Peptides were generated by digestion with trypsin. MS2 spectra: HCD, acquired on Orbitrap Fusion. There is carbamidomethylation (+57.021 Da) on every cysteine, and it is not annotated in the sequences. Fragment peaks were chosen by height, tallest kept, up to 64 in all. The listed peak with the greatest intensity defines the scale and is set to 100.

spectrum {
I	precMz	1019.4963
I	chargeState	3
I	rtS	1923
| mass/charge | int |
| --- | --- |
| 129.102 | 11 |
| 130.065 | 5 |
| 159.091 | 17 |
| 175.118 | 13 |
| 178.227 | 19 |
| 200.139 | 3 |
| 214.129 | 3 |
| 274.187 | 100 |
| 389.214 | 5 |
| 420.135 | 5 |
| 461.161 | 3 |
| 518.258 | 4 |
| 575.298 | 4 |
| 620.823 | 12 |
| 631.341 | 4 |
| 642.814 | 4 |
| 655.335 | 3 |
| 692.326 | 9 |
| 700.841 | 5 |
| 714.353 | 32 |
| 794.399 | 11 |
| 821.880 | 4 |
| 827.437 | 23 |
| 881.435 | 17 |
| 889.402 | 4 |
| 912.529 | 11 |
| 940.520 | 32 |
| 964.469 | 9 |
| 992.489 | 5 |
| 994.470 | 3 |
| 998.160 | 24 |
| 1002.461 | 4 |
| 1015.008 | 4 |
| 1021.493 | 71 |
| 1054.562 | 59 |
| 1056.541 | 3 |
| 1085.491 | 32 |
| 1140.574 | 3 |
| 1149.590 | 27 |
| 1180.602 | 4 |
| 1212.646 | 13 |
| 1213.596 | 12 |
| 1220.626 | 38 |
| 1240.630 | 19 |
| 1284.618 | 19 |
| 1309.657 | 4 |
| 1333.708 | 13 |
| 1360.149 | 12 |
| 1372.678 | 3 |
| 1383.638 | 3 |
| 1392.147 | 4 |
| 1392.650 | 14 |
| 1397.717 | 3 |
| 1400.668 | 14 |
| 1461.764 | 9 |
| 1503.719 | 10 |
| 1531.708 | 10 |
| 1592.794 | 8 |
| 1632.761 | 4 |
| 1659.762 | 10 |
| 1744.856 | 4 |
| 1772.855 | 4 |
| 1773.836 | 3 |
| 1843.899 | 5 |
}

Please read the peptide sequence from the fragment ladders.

The precursor is at m/z 1019.4963, its charge is 3+, and its neutral mass is 3055.467 Da.

Here is the y series, read from the C-terminus and starting from water plus a proton (19.018):
y1 175.118: +156.100 = R
y2 274.187: +99.069 = V
y3 389.214: +115.027 = D
y4 518.258: +129.044 = E
y5 631.341: +113.083 = L/I
y6 794.399: +163.058 = Y
y7 881.435: +87.036 = S
y9 1085.491: +204.056 = maybe G + M(+15.99); order not shown
y10 1213.596: +128.105 = K
y11 1284.618: +71.022 = A
y12 1397.717: +113.099 = L/I
MH+ minus the last y ion: 1658.76 = residues left unassigned

b ladder from the N-terminus, baseline proton = 1.007:
b2 214.129: +213.122 = maybe G + R, or N + V; order not shown
b(n) 714.353: +500.224 = residues left unassigned
b(n) 827.437: +113.084 = L/I
b(n) 940.520: +113.083 = L/I
b(n) 1054.562: +114.042 = N
b(n) 1240.630: +186.068 = W
b(n) 1400.668: +160.038 = C(+57.02)
b(n) 1531.708: +131.040 = M
b(n) 1659.762: +128.054 = Q
b(n) 1772.855: +113.093 = L/I
b(n) 1843.899: +71.044 = A

That gives <213.122><500.224>LLNWCMQLAK<204.056>SYLEDVR; these steps do not settle the rest. L stands for leucine or isoleucine, which have the same mass.

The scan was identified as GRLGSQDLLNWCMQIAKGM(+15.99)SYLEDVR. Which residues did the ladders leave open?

The gap of 213.122 is GR, calculated 213.123.
The gap of 500.224 is LGSQD, calculated 500.223.
The gap of 204.056 is GM(+15.99), calculated 204.057.
Total: 3055.468 Da calculated, 3055.467 Da from the precursor.

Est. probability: 0.99
Peak identities: Imm-W = 159.091, y1+ = 175.118, int. AK = 200.139, b2+ = 214.129, y2+ = 274.187, y3+ = 389.214, int. CMQ = 420.135, int. NWC = 461.161, y4+ = 518.258, b11++ = 620.823, y5+ = 631.341, y11++ = 642.814, b12-NH3++ = 692.326, b12++ = 700.841, b7+ = 714.353, y6+ = 794.399, b14-NH3++ = 821.880, b8+ = 827.437, y7+ = 881.435, a9+ = 912.529, b9+ = 940.520, y8-CH4SO+ = 964.469, precursor-CH4SO+++ = 998.160, b18++ = 1015.008, y9-CH4SO+ = 1021.493, b10+ = 1054.562, y9+ = 1085.491, y10-CH4SO+ = 1149.590, a11+ = 1212.646, y10+ = 1213.596, y11-CH4SO+ = 1220.626, b11+ = 1240.630, y11+ = 1284.618, y12-CH4SO+ = 1333.708, a12+ = 1372.678, b12-NH3+ = 1383.638, b24++ = 1392.147, b24++ M+1 = 1392.650, y12+ = 1397.717, b12+ = 1400.668, y13-CH4SO+ = 1461.764, a13+ = 1503.719, b13+ = 1531.708, b14+ = 1659.762, a15+ = 1744.856, b15+ = 1772.855, b16+ = 1843.899